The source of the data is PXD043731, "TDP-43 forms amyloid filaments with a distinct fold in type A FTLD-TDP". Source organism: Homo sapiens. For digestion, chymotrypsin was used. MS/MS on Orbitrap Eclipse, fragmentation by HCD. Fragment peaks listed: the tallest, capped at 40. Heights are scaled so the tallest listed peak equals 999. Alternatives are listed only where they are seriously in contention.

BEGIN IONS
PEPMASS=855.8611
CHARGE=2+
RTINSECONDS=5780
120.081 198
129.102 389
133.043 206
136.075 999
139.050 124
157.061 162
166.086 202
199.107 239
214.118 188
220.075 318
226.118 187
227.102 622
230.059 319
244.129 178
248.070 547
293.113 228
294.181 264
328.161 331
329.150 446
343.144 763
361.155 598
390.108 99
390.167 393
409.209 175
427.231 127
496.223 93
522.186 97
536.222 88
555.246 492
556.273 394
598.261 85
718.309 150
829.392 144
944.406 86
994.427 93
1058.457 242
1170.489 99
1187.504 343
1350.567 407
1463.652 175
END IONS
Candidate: C[Carbamidomethyl]SLYENDC[Carbamidomethyl]IFDKF (0.99)
PTMs: carbamidomethylation on C1 and carbamidomethylation on C8; Precursor error: +0.6 ppm; Explained intensity: 61%; Order taken from the database: C1-S2, N6-D7, C8-I9
Interpreted peaks:
y1+ 166.086
y2+ 294.181
y3+ 409.209
y4+ 556.273
y6+ 829.392
y8+ 1058.457
y9+ 1187.504
y10+ 1350.567
y11+ 1463.652
b2+ 248.070
b3+ 361.155
b2-H2O+ 230.059
b3-H2O+ 343.144
a1+ 133.043
a2+ 220.075
int(DK) 244.129
int(YE) 293.113
int(NDC[Carbamidomethyl]) 390.108
int(YEND) 522.186
imm(F) 120.081
imm(Y) 136.075
Further peaks fit a co-eluting peptide: VNNVGMSYEYPEYF [z=2] - b2+ 214.118, b3+ 328.161, y2+ 329.150, b4+ 427.231, y4+ 555.246, y5+ 718.309, b9+ 994.427